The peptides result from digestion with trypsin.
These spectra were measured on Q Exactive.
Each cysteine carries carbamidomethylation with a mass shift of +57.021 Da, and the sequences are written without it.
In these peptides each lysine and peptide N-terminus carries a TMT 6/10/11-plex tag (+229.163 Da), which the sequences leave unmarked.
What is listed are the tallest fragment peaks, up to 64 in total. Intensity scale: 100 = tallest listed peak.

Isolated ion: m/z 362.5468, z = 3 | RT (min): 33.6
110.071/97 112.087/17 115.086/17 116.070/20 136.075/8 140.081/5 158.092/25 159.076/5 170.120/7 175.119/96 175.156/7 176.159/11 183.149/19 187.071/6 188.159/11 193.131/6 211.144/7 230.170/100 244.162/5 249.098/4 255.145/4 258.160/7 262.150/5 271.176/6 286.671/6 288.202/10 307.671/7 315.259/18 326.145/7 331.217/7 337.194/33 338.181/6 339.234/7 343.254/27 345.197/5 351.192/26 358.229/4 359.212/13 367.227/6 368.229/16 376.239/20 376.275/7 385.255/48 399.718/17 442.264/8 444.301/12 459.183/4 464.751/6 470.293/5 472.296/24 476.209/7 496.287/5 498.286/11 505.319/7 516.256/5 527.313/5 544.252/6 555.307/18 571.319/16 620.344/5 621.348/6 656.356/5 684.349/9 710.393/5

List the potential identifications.
ERGEPIR
Chance of being right: 99%

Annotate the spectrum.
175.119,y1
288.202,y2
385.255,y3
193.131,y3^2
571.319,y5
359.212,b1
258.160,b2^2
286.671,b3^2
351.192,b4^2
399.718,b5^2
158.092,y1-NH3
271.176,y2-NH3
368.229,y3-NH3
496.287,y4-H2O
710.393,y6-NH3
498.286,b2-NH3
555.307,b3-NH3
684.349,b4-NH3
331.217,a1
112.087,immonium R-NH3
230.170,tag ion

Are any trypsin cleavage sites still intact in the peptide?
The chain stayed uncut after R2, which makes 1.

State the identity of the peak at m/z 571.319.
You are looking at y5 at m/z 571.319, which corresponds to the last 5 residues (GEPIR), charge 1+.